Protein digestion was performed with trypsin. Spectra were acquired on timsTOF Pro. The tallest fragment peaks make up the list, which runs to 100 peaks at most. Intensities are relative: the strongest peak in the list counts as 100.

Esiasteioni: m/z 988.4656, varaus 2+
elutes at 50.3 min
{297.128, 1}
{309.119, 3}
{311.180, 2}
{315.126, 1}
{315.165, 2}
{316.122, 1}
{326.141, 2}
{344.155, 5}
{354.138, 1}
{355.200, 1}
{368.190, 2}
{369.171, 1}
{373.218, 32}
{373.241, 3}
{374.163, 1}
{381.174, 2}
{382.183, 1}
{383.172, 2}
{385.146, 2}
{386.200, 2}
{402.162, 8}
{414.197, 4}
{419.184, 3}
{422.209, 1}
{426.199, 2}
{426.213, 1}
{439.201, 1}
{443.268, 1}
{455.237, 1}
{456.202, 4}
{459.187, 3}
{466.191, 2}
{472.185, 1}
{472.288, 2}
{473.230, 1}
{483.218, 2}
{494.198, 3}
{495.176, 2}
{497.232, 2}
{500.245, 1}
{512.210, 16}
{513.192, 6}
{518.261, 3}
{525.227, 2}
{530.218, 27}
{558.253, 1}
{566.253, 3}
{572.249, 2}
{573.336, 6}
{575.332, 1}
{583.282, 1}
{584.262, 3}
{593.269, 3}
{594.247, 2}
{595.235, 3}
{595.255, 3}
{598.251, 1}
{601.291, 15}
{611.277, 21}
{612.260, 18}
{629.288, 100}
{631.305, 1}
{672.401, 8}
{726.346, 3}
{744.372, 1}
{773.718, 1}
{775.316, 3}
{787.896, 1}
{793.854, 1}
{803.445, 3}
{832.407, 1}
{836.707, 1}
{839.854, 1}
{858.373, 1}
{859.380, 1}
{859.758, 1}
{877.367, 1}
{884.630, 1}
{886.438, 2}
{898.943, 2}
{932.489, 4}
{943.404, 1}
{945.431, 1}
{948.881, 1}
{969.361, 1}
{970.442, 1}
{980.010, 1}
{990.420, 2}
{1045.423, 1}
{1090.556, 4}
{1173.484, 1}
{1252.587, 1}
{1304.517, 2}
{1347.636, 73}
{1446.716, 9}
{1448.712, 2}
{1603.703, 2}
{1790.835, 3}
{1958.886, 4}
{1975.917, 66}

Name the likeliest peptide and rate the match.
ADQSQVPC(+57.02)GTEMVTVPTR
Assignment confidence: confident
Not ruled out: none in contention

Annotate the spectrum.
629.29 -> b6; 1347.64 -> y12; 1975.92 -> prec; 373.22 -> y3; 530.22 -> b5; 611.28 -> b6-H2O; 612.26 -> b6-NH3; 512.21 -> b5-H2O; 601.29 -> a6; 1446.72 -> y13; 402.16 -> b4; 672.40 -> y6; 573.34 -> y5; 513.19 -> b5-NH3; 344.16 -> int(QSQ); 1090.56 -> y10; 932.49 -> y8; 726.35 -> b7; 803.45 -> y7; 459.19 -> int(DQSQ); 472.29 -> y4; 1304.52 -> b12; 1603.70 -> b15; 315.17 -> int(SQV); 886.44 -> y16-H2O 2+; 787.90 -> y14 2+; 943.40 -> b9; 315.13 -> b3; 1173.48 -> b11

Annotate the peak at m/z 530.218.
The peak at m/z 530.218 is assigned to b5, which represents the first 5 residues (ADQSQ), charge 1+.

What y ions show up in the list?
y3, y4, y5, y6, y7, y8, y10, y12, y13 and y14.

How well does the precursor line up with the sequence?
The theoretical value, m/z 988.4642, yields a relative error of +1.4 ppm.

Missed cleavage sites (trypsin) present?
None.